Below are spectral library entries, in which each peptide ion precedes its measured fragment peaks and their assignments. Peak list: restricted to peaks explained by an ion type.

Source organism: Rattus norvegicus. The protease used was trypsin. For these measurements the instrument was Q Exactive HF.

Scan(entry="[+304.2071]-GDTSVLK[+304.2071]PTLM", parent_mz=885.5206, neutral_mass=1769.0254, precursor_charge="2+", mass_to_charge=[305.215, 477.263, 665.343, 764.412, 810.995, 877.495, 893.547, 1309.798, 1507.899, 1770.035], i=[0.216, 0.151, 0.145, 0.311, 0.139, 0.354, 0.169, 0.791, 0.158, 1.000], ann=["whole tag", "b2", "b4", "b5", "b10^2", "b6", "y5", "b7", "b9", "p"])
Chance of being right: 99%

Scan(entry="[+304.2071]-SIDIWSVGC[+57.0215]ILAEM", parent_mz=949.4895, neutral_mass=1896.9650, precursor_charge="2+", mass_to_charge=[159.092, 305.215, 392.247, 620.358, 733.442, 919.523, 988.542, 1006.556, 1105.622, 1322.678], i=[0.615, 0.343, 0.173, 0.499, 1.000, 0.582, 0.649, 0.516, 0.184, 0.227], ann=["imm. W", "whole tag", "b1", "b3", "b4", "b5", "b6-H2O", "b6", "b7", "b9"])
Chance of being right: 99%

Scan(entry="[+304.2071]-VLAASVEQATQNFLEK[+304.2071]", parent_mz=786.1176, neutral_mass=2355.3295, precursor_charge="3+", mass_to_charge=[120.081, 212.103, 230.114, 240.098, 258.109, 305.215, 404.283, 451.320, 517.367, 562.352, 580.363, 588.404, 659.442, 693.447, 728.463, 746.474, 827.531, 840.515, 845.542, 937.532, 954.559, 974.585, 1065.591, 1082.620, 1102.644, 1173.681, 1183.666, 1256.716, 1274.730, 1663.898], i=[0.198, 0.102, 0.106, 0.147, 0.107, 0.130, 0.254, 0.747, 0.249, 0.127, 0.837, 0.417, 0.577, 0.799, 0.901, 0.928, 0.809, 0.425, 0.522, 0.082, 0.419, 1.000, 0.110, 0.127, 0.352, 0.443, 0.130, 0.115, 0.096, 0.200], ann=["imm. F", "int. TQ-H2O", "int. TQ", "int. EQ-H2O", "int. EQ", "whole tag", "b1", "y1", "b2", "y2-H2O", "y2", "b3", "b4", "y3", "b5-H2O", "b5", "b6-H2O", "y4", "b6", "y5-NH3", "y5", "b7", "y6-NH3", "y6", "b8", "b9", "y7", "b10-H2O", "b10", "b13"])
Chance of being right: 99%

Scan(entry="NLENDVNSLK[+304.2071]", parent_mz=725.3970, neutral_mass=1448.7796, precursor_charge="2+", mass_to_charge=[200.139, 202.082, 211.108, 228.134, 230.077, 243.134, 305.215, 329.146, 340.150, 341.109, 357.177, 359.120, 451.320, 472.204, 564.404, 569.220, 586.247, 633.426, 651.437, 747.469, 748.453, 765.479, 847.521, 864.548, 979.575, 1076.593, 1093.618, 1222.661], i=[0.653, 0.044, 0.088, 0.397, 0.085, 0.052, 0.096, 0.075, 0.057, 0.157, 0.239, 0.146, 0.940, 0.058, 0.419, 0.074, 0.113, 0.046, 0.565, 0.082, 0.214, 1.000, 0.046, 0.258, 0.164, 0.066, 0.205, 0.085], ann=["a2", "int. NS", "b2-NH3", "b2", "int. ND", "int. LE", "whole tag", "int. NDV", "b3-NH3", "int. END-H2O", "b3", "int. END", "y1", "int. LEND", "y2", "b5-NH3", "b5", "y3-H2O", "y3", "y4-H2O", "y4-NH3", "y4", "y5-NH3", "y5", "y6", "y7-NH3", "y7", "y8"])
Chance of being right: 99%

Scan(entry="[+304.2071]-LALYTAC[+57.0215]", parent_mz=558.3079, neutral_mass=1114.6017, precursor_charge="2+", mass_to_charge=[136.076, 179.048, 250.086, 305.215, 390.304, 418.299, 461.341, 489.336, 574.425, 602.420, 737.488, 765.483, 848.520, 866.530], i=[0.496, 0.975, 0.270, 0.085, 0.081, 0.321, 0.031, 0.771, 0.107, 1.000, 0.102, 0.335, 0.190, 0.099], ann=["imm. Y", "y1", "y2", "whole tag", "a1", "b1", "a2", "b2", "a3", "b3", "a4", "b4", "b5-H2O", "b5"])
Chance of being right: 99%

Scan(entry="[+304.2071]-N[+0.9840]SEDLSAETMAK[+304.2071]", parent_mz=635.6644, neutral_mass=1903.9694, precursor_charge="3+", mass_to_charge=[201.087, 305.215, 420.242, 451.320, 522.357, 653.398, 751.344, 754.446, 864.427, 933.449, 951.460, 1004.486, 1022.497], i=[0.078, 0.207, 0.132, 1.000, 0.679, 0.202, 0.777, 0.191, 0.292, 0.473, 0.302, 0.115, 0.109], ann=["int. AE", "whole tag", "b1", "y1", "y2", "y3", "b4", "y4", "b5", "b6-H2O", "b6", "b7-H2O", "b7"])
Chance of being right: 99%